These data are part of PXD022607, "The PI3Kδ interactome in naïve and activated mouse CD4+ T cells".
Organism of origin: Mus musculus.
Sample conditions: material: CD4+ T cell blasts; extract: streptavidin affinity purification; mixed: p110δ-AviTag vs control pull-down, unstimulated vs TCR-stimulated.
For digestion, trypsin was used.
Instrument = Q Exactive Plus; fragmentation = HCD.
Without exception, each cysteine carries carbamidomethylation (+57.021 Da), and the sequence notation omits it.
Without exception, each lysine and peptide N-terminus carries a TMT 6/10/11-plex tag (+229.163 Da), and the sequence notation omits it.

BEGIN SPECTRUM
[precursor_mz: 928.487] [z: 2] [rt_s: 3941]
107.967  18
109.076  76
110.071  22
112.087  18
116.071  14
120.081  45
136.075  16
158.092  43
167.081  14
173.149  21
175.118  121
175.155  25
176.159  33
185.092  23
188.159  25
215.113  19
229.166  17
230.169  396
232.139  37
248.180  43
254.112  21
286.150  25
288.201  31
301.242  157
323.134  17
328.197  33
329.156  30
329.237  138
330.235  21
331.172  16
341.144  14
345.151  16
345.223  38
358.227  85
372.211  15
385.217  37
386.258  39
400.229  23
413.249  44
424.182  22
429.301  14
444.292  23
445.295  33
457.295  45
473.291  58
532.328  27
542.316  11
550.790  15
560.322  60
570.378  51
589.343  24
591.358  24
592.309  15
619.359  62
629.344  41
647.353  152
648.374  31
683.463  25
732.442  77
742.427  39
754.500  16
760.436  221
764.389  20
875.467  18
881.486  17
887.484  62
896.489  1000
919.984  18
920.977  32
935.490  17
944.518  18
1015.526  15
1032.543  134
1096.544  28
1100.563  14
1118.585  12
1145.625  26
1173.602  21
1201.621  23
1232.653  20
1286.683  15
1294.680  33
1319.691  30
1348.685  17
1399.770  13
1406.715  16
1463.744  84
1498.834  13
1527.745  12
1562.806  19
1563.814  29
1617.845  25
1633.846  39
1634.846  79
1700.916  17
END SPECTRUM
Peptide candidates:
- VGSSSLPSSSM(+15.99)FVLGR 99%
Modified residues: oxidation on M11 | Elemental formula: C77[13C]4H135N20[15N]O26S | Calculated mass: 1854.9712 Da | Matched intensity: 69% | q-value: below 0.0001 | Organism: Mus musculus
Peak labels:
| m/z | ion |
|---|---|
| 175.118 | y1+ |
| 232.139 | y2+ |
| 345.223 | y3+ |
| 444.292 | y4+ |
| 591.358 | y5+ |
| 1096.544 | y10+ |
| 1527.745 | y15+ |
| 329.237 | b1+ |
| 386.258 | b2+ |
| 473.291 | b3+ |
| 560.322 | b4+ |
| 647.353 | b5+ |
| 760.436 | b6+ |
| 944.518 | b8+ |
| 1118.585 | b10+ |
| 158.092 | y1-NH3+ |
| 215.113 | y2-NH3+ |
| 328.197 | y3-NH3+ |
| 935.490 | y9-CH4SO+ |
| 1032.543 | y10-CH4SO+ |
| 1145.625 | y11-CH4SO+ |
| 1232.653 | y12-CH4SO+ |
| 1319.691 | y13-CH4SO+ |
| 1406.715 | y14-CH4SO+ |
| 1463.744 | y15-CH4SO+ |
| 542.316 | b4-H2O+ |
| 629.344 | b5-H2O+ |
| 742.427 | b6-H2O+ |
| 1201.621 | b11-CH4SO+ |
| 1348.685 | b12-CH4SO+ |
| 301.242 | a1+ |
| 445.295 | a3+ |
| 532.328 | a4+ |
| 619.359 | a5+ |
| 732.442 | a6+ |
| 896.489 | precursor-CH4SO++ |
| 919.984 | precursor-NH3++ |
| 112.087 | imm R-NH3 |
| 120.081 | imm F |
| 230.169 | whole tag |